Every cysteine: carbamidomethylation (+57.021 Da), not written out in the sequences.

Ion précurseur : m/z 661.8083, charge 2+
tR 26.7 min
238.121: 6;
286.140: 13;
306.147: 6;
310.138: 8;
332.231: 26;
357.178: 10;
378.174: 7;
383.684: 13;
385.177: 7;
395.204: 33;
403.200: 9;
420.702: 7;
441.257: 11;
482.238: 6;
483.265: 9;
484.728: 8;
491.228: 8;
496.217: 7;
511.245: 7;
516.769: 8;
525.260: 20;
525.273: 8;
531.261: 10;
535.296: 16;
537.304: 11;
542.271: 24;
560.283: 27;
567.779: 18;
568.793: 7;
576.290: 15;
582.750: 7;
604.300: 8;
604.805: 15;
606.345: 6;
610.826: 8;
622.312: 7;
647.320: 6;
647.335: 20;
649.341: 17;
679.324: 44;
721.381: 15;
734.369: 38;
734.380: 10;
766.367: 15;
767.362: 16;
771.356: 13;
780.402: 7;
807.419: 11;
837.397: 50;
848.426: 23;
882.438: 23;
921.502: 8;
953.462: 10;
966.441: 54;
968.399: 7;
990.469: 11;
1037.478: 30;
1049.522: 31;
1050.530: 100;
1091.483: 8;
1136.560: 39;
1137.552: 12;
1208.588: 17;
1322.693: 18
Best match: GDLAEASHFYGR [confident]
Mods: none | Formula: C58H83N17O19 | Monoisotopic mass: 1321.6051 Da | Precursor error: -2.3 ppm | Explained intensity: 28% | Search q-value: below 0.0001 | Protein match: AAA ATPase domain protein (CCNA_00580, A0A0H3C522) | Precursor neutral mass: 1321.602 Da
Labelled peaks: 286.140 [b3] | 357.178 [b4] | 378.174 [y3-NH3] | 383.684 [y6^2+] | 395.204 [y3] | 542.271 [y4] | 679.324 [y5] | 766.367 [y6] | 837.397 [y7] | 966.441 [y8] | 1037.478 [y9] | 1091.483 [b10]

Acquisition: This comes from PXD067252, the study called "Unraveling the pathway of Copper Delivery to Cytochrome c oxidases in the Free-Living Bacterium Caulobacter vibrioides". The material is from Caulobacter vibrioides NA1000. Proteins were cut into peptides with trypsin. These spectra were measured on timsTOF Pro.